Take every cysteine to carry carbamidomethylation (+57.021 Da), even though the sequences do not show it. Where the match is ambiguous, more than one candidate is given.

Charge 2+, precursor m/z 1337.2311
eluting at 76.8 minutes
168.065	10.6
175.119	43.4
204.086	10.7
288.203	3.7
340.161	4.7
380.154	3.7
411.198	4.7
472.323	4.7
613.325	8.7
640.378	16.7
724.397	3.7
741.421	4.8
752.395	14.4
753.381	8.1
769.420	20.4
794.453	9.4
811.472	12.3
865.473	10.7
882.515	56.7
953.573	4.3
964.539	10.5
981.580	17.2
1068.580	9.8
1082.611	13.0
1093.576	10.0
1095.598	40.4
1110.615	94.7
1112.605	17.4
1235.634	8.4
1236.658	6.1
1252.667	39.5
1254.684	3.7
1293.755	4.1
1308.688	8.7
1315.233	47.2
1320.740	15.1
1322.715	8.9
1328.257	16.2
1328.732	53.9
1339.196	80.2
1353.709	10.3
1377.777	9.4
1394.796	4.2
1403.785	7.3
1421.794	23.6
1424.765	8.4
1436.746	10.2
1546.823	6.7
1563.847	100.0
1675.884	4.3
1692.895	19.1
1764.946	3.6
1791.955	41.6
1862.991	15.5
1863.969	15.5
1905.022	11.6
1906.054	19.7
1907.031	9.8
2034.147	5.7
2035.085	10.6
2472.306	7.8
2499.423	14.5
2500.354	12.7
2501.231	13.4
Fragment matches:
175.12	y1
288.20	y2
472.32	y4
811.47	y7
1068.58	y10
1252.67	y12
1353.71	y13
1563.85	y15
1692.90	y16
1905.02	y18
1095.60	y20^2+
640.38	b5
769.42	b6
882.52	b7
981.58	b8
1110.62	b9
1320.74	b11
1421.79	b12
1791.96	b16
1862.99	b17
794.45	y7-NH3
1235.63	y12-NH3
1546.82	y15-NH3
1675.88	y16-NH3
752.40	b6-NH3
865.47	b7-NH3
964.54	b8-NH3
1093.58	b9-NH3
1403.79	b12-H2O
741.42	a6
953.57	a8
1328.73	parent-NH3^2+
340.16	internal-PNQ
411.20	internal-APNQ
Proposed sequence: LLQERELVEPLTPSGEAPNQALLR
Confidence: 0.99
Could also be: none
Modifications: none
Molecular formula: C117H197N33O38
Theoretical neutral mass: 2672.4497 Da
Intensity explained: 65%
Neutral mass: 2672.448 Da
Order not fixed by the main ion series: L1-E4, P10-L11, P13-S14, G15-E16, P18-Q20, A21-L22

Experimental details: Taxonomy: Homo sapiens. Proteins were proteolysed with trypsin. Fragmentation | HCD.